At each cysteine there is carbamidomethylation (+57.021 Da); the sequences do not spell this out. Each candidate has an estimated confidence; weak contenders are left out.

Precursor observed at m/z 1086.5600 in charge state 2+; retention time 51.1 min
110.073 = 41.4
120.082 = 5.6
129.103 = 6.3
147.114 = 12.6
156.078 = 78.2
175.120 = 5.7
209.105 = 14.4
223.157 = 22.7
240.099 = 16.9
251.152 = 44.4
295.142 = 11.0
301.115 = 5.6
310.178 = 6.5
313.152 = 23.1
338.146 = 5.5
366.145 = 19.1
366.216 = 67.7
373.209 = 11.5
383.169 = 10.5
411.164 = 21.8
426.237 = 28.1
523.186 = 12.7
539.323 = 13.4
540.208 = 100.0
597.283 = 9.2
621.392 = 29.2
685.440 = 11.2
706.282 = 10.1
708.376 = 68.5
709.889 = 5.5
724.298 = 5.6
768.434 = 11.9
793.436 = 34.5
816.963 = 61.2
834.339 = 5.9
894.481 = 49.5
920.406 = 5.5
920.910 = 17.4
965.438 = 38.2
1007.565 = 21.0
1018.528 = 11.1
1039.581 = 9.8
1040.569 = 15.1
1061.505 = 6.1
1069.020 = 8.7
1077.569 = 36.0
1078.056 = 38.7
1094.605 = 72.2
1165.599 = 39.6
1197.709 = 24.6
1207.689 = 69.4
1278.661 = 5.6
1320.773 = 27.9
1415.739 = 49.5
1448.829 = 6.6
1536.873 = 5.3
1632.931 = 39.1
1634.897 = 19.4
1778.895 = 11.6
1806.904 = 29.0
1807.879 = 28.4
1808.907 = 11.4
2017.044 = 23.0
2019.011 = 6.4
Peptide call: (pyro)-QQGNEPSQILSLTGDRVPLH, 99%
Mass error: +3.8 ppm
Share of listed intensity explained: 70%
Protein: Nucleoporin Nup43 (NUP43, Q8NFH3)
Residues: 202-221
Fragment matches: 156.078 y1, 366.216 y3, 621.392 y5, 793.436 y7, 894.481 y8, 1007.565 y9, 1094.605 y10, 1207.689 y11, 1320.773 y12, 1448.829 y13, 768.434 y14 2+, 1632.931 y15, 816.963 y15 2+, 240.099 b2, 411.164 b4, 540.208 b5, 724.298 b7, 965.438 b9, 1806.904 b17, 2017.044 b19, 251.152 y2-H2O, 523.186 b5-NH3, 706.282 b7-H2O, 834.339 b8-H2O, 1061.505 b10-NH3, 383.169 a4, 1077.569 precursor-H2O 2+, 1078.056 precursor-NH3 2+, 295.142 int(PSQ-H2O), 301.115 int(GNE), 313.152 int(PSQ), 426.237 int(PSQI), 539.323 int(PSQIL), 110.073 H immonium

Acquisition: The sample is from Homo sapiens. The fragmentation method was HCD.